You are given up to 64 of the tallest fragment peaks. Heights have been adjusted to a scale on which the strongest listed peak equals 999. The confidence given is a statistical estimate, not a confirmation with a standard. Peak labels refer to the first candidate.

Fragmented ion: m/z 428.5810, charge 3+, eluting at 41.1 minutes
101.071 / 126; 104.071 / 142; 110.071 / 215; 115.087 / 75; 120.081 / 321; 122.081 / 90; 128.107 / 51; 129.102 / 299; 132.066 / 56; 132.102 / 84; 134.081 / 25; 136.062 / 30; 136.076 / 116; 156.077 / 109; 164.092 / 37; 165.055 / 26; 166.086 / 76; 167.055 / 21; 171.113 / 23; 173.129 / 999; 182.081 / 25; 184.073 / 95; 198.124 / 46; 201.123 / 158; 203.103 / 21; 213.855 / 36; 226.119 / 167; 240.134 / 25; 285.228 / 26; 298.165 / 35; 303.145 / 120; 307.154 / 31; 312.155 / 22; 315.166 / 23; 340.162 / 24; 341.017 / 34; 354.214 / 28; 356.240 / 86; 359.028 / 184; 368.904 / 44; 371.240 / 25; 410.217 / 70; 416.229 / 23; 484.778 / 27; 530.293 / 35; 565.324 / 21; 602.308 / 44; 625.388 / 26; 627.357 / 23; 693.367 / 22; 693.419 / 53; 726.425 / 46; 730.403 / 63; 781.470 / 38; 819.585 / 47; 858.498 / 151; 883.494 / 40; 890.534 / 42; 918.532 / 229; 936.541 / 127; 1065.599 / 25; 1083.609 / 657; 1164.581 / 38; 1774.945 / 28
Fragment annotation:
immonium Q: 101.071
immonium H: 110.071
immonium F: 120.081
y1: 166.086
a2: 173.129
int. PQ-CO: 198.124
b2: 201.123
int. PQ: 226.119
y2: 303.145
int. PQK: 354.214
y3: 416.229
int. KWLH: 565.324
y4: 602.308
y5: 730.403
int. PQKKWL: 781.470
y6: 858.498
y8: 1083.609
Sequence: TVPQKKWLHF, probability 0.99
Modifications: none | Elemental formula: C63H94N16O13 | Monoisotopic mass: 1282.7186 Da | Order not fixed by the main ion series: T1-V2, P3-Q4

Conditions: Organisms in this study: Homo sapiens and Human immunodeficiency virus 1. Conditions of this sample: strain: CD4.221-C*12:02; material: B lymphoblastoid cells; treatment: HIV-1 NL4-3 PolV472A infection; genotype: virus Pol V472A mutant; time: 3 days post infection; extract: HLA class I peptides (W6/32 immunoprecipitation); fraction: odd fraction pool. No protease digestion was performed before the peptides were measured. What were the spectra measured on? Q Exactive HF.